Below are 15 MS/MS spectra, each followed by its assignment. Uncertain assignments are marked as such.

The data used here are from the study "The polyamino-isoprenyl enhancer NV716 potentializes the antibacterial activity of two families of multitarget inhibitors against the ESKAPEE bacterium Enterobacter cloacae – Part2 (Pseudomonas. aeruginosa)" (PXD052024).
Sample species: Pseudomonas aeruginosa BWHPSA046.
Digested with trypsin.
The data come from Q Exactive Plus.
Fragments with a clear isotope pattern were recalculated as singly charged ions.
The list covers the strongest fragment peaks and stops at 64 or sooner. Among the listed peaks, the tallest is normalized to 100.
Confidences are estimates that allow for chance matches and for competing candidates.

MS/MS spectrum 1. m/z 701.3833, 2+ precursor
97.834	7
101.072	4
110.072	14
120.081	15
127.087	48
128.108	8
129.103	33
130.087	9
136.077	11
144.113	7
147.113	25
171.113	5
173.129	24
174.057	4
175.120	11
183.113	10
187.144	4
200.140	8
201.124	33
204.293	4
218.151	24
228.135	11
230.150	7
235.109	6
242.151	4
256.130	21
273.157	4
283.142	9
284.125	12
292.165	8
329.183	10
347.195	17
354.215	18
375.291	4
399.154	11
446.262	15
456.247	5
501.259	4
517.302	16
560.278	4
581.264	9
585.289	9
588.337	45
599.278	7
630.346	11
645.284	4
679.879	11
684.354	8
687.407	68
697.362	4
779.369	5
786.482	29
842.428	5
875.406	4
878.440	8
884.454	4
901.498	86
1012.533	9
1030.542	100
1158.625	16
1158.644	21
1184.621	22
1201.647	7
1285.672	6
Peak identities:
147.11  y1
218.15  y2
347.20  y3
446.26  y4
517.30  y5
588.34  y6
687.41  y7
786.48  y8
901.50  y9
1030.54  y10
1201.65  y11
201.12  b2
1184.62  b11
129.10  y1-H2O
130.09  y1-NH3
200.14  y2-H2O
329.18  y3-H2O
1012.53  y10-H2O
1285.67  y12-NH3
183.11  b2-H2O
354.22  b3-H2O
599.28  b5-NH3
697.36  b6-H2O
173.13  a2
171.11  internal-VA
242.15  internal-VAA
273.16  internal-TK(+43.01)
Proposed peptide: VTK(+43.01)EDVVAAVEAK
Confidence: probable

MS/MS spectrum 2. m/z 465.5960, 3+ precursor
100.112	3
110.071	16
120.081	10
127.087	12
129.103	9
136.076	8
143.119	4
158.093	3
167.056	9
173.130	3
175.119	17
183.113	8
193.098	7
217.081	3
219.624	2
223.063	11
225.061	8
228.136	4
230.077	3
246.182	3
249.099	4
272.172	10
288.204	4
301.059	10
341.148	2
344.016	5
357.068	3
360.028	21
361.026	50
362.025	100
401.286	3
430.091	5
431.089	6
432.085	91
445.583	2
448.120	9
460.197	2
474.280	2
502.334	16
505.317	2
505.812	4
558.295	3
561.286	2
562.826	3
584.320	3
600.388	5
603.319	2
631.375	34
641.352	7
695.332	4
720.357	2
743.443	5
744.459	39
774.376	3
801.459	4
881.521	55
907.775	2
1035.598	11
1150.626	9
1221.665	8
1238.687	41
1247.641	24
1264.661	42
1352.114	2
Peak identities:
175.12  y1
288.20  y2
401.29  y3
502.33  y4
631.38  y5
744.46  y6
881.52  y7
584.32  y9++
641.35  y10++
228.14  b2
158.09  y1-NH3
1035.60  y8-NH3
1150.63  y9-NH3
1264.66  y10-NH3
110.07  immonium H
Proposed peptide: INDK(+43.01)HIETILR
Confidence: probable

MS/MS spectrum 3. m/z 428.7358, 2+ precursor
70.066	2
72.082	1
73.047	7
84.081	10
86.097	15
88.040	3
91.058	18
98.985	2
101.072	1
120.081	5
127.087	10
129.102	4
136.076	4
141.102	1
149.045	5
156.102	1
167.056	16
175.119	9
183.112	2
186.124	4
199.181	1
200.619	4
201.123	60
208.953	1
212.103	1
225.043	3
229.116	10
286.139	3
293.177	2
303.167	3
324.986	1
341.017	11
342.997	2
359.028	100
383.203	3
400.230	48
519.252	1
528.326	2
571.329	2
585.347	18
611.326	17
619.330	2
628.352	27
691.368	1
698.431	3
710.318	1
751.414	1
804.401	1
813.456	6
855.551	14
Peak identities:
175.12  y1
400.23  y3
571.33  y4
628.35  y5
229.12  b2
286.14  b3
383.20  y3-NH3
611.33  y5-NH3
88.04  a1
201.12  a2
70.07  immonium P
86.10  immonium L/I
101.07  immonium Q
Proposed peptide: DLGK(+43.01)PQR
Confidence: probable

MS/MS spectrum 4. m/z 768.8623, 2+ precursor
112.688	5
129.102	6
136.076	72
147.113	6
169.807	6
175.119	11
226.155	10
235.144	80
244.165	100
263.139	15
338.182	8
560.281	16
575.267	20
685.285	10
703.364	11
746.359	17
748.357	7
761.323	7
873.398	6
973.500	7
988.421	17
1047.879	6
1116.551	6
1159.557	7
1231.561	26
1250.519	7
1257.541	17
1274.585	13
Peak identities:
147.11  y1
244.17  y2
575.27  y5
973.50  y8
1159.56  y10
1274.59  y11
263.14  b2
129.10  y1-H2O
226.16  y2-H2O
235.14  a2
136.08  immonium Y
Proposed peptide: VYDGENLK(+43.01)DTDPK
Confidence: probable

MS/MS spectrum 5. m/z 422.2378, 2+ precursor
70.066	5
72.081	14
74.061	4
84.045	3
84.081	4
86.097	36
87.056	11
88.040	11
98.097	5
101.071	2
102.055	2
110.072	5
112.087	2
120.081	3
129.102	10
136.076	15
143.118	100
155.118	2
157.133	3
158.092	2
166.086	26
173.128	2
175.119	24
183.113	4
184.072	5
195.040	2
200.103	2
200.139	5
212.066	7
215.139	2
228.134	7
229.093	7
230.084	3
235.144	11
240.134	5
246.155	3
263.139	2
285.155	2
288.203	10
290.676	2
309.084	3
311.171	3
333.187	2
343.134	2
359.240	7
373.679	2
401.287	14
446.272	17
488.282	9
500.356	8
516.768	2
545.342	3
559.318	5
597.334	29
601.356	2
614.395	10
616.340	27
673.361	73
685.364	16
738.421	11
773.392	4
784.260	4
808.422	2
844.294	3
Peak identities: none
Proposed peptide: unknown

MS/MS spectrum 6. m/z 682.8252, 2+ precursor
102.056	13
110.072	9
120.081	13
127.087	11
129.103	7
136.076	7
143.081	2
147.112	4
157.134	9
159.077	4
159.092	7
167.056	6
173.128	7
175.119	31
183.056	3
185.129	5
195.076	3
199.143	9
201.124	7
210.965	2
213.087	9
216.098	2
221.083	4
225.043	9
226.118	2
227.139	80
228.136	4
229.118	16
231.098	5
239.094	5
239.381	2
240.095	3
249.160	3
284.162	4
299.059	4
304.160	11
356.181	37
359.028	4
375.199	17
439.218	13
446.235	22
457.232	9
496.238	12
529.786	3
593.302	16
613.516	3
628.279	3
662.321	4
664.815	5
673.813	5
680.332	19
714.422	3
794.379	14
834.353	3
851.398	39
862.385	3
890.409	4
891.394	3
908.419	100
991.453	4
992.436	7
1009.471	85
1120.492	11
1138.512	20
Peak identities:
175.12  y1
304.16  y2
375.20  y3
446.24  y4
593.30  y5
680.33  y6
794.38  y7
851.40  y8
908.42  y9
1009.47  y10
1138.51  y11
227.14  b2
356.18  b3
457.23  b4
662.32  y6-H2O
890.41  y9-H2O
891.39  y9-NH3
991.45  y10-H2O
992.44  y10-NH3
1120.49  y11-H2O
439.22  b4-H2O
496.24  b5-H2O
199.14  a2
673.81  prec-H2O++
143.08  internal-AA
159.08  internal-TG
201.12  internal-VE-CO
213.09  internal-ET-H2O
216.10  internal-TGG
229.12  internal-VE
231.10  internal-ET
102.06  immonium E
120.08  immonium F
Proposed peptide: (+27.99)-VVETGGNSFAAER
Confidence: probable

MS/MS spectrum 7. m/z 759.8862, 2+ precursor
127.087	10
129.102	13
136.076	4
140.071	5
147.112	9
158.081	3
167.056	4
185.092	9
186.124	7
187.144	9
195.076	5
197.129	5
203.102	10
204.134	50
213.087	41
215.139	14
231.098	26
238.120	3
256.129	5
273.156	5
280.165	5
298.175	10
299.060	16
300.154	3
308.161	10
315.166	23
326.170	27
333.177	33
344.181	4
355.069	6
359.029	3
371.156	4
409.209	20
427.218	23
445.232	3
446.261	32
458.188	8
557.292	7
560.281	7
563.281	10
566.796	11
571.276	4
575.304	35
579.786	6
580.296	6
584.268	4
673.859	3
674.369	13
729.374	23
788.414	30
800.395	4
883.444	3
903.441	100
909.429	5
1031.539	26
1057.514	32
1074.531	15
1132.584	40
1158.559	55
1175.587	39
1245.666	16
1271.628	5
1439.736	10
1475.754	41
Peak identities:
147.11  y1
204.13  y2
333.18  y3
446.26  y4
575.30  y5
674.37  y6
788.41  y7
903.44  y8
1074.53  y9
1175.59  y10
231.10  b2
344.18  b3
445.23  b4
129.10  y1-H2O
186.12  y2-H2O
315.17  y3-H2O
557.29  y5-H2O
1057.51  y9-NH3
1158.56  y10-NH3
579.79  y10-NH3++
213.09  b2-H2O
326.17  b3-H2O
427.22  b4-H2O
203.10  a2
187.14  internal-TI-CO
197.13  internal-TI-H2O
215.14  internal-TI
273.16  internal-TK(+43.01)
300.15  internal-IEG
458.19  internal-DNVE
Proposed peptide: ETITK(+43.01)DNVEIEGK
Confidence: probable

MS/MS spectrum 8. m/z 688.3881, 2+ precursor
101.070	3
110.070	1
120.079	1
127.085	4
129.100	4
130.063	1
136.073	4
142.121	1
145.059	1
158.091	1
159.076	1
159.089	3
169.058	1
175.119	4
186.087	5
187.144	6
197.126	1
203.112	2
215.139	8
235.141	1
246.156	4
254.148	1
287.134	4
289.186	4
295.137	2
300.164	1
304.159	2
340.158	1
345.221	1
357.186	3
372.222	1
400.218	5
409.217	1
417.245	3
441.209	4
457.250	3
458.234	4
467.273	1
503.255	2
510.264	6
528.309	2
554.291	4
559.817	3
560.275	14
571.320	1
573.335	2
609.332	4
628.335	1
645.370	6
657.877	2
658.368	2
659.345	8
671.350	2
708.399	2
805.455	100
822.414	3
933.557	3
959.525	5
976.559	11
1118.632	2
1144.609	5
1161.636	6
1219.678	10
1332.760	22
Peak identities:
175.12  y1
246.16  y2
409.22  y3
510.26  y4
609.33  y5
708.40  y6
805.46  y7
976.56  y8
1161.64  y10
215.14  b2
400.22  b4
571.32  b5
158.09  y1-NH3
959.53  y8-NH3
1144.61  y10-NH3
197.13  b2-H2O
254.15  b3-H2O
554.29  b5-NH3
187.14  a2
372.22  a4
159.08  internal-TG
186.09  internal-GQ
287.13  internal-TGQ
300.16  internal-QK(+43.01)
357.19  internal-GQK(+43.01)
458.23  internal-TGQK(+43.01)
101.07  immonium Q
136.07  immonium Y
Proposed peptide: ITGQK(+43.01)PVVTYAR
Confidence: probable

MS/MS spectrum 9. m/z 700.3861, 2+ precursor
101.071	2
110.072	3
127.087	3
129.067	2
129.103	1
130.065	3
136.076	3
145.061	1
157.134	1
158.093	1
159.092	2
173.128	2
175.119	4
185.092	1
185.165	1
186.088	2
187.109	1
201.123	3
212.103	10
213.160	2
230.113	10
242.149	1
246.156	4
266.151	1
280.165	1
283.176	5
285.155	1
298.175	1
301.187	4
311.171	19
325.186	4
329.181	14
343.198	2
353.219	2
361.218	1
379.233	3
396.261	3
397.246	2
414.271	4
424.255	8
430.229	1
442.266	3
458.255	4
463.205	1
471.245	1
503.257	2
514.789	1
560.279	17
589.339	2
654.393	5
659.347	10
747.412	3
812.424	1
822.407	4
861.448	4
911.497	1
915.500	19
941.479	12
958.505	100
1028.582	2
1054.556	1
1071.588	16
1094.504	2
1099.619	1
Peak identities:
175.12  y1
361.22  y3
589.34  y5
747.41  y7
861.45  y8
958.51  y9
1071.59  y10
129.07  b2
230.11  b3
329.18  b4
442.27  b5
158.09  y1-NH3
941.48  y9-NH3
471.25  y9-NH3++
1054.56  y10-NH3
212.10  b3-H2O
311.17  b4-H2O
424.26  b5-H2O
101.07  a2
301.19  a4
414.27  a5
173.13  internal-TV-CO
185.17  internal-VL-CO
187.11  internal-SV
201.12  internal-TV
213.16  internal-VL
325.19  internal-LPN
Proposed peptide: GATVLPNGTGK(+43.01)SVR
Confidence: probable

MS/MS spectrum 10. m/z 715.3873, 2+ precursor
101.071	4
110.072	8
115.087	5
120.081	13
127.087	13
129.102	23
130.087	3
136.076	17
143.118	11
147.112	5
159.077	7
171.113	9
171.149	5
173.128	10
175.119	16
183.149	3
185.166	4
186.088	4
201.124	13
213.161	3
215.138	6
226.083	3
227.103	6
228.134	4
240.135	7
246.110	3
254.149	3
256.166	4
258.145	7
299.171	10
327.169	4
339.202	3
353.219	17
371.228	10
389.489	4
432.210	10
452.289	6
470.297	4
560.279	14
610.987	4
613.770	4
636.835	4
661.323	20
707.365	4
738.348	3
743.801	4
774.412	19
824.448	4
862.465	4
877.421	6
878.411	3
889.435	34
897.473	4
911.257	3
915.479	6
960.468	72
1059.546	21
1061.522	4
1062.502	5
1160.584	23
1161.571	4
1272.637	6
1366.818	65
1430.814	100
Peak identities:
175.12  y1
560.28  y4
661.32  y5
774.41  y6
889.44  y7
960.47  y8
1059.55  y9
1160.58  y10
171.11  b2
371.23  b4
470.30  b5
353.22  b4-H2O
452.29  b5-H2O
143.12  a2
240.14  internal-GVT-H2O
258.15  internal-GVT
101.07  immonium Q
Proposed peptide: LGVTVADLTAE(+57.02)QR
Confidence: favoured

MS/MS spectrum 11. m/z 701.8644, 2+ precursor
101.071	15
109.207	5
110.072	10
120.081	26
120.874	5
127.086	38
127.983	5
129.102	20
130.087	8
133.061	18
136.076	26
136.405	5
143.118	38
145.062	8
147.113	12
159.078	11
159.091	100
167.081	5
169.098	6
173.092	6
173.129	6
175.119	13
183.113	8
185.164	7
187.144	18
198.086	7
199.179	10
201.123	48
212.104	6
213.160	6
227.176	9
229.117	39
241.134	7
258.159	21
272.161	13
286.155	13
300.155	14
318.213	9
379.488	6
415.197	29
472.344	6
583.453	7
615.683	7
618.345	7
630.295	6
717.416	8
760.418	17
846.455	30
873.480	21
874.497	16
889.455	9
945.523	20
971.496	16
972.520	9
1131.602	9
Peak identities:
147.11  y1
318.21  y2
760.42  y6
889.46  y7
229.12  b2
415.20  b3
129.10  y1-H2O
130.09  y1-NH3
971.50  y8-NH3
201.12  a2
159.09  immonium W
Proposed peptide: VEWVEVDLDK(+43.01)K
Confidence: probable

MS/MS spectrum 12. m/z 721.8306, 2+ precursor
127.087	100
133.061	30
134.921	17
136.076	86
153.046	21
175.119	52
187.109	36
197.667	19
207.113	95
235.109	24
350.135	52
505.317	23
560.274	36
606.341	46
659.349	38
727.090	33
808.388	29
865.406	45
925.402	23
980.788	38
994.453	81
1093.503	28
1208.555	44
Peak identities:
175.12  y1
606.34  y6
865.41  y8
994.45  y9
1208.56  y11
235.11  b2
350.14  b3
207.11  a2
136.08  immonium Y
Proposed peptide: AYDVESD(+57.02)GGVAFR
Confidence: uncertain
Other candidates: AYDVE(+57.02)SDGGVAFR, outside chance

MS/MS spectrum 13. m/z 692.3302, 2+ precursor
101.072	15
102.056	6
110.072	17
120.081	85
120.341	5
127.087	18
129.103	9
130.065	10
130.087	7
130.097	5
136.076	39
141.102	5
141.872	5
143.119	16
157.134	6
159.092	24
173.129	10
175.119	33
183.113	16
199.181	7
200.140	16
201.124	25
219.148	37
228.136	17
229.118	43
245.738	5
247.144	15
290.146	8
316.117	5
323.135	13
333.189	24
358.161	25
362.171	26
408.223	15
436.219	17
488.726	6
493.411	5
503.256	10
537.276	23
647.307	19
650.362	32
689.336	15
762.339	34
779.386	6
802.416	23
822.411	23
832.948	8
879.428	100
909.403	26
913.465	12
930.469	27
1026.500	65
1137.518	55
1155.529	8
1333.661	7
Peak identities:
175.12  y1
647.31  y5
762.34  y6
909.40  y7
1137.52  y9
247.14  b2
362.17  b3
219.15  a2
101.07  immonium Q
120.08  immonium F
Proposed peptide: FVDLFDAQD(+57.02)TR
Confidence: outside chance

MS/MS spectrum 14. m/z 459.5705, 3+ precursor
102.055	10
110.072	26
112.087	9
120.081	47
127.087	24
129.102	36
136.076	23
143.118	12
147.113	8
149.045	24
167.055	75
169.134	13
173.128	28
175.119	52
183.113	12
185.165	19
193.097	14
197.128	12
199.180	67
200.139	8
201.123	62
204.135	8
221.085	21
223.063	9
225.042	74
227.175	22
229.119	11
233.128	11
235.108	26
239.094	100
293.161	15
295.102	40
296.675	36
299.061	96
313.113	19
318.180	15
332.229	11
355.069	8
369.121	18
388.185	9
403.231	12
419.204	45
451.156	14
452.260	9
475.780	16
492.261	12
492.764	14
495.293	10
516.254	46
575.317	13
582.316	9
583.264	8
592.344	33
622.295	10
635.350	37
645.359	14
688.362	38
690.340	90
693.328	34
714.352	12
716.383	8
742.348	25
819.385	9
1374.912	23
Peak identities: none
Proposed peptide: no peptide assigned

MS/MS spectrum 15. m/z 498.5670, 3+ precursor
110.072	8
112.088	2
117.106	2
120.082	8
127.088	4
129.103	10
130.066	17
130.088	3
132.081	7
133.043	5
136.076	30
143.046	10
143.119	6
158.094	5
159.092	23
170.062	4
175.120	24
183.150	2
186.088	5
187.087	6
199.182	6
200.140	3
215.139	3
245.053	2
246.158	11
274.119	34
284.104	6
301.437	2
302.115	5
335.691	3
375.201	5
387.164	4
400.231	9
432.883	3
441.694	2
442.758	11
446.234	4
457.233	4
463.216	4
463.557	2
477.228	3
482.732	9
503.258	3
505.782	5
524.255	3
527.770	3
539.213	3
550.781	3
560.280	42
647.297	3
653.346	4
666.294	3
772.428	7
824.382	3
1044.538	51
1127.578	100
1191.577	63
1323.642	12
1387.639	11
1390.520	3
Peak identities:
175.12  y1
246.16  y2
400.23  y4
335.69  y6++
442.76  y8++
1044.54  y9
1191.58  y10
302.12  b2
158.09  y1-NH3
653.35  y6-NH3
1127.58  y10-CH4SO
284.10  b2-H2O
274.12  a2
112.09  immonium R-NH3
133.04  immonium C(cam)
159.09  immonium W
Proposed peptide: DWM(+15.99)C(+57.02)TLNRPGAR with an M+1 precursor
Confidence: secure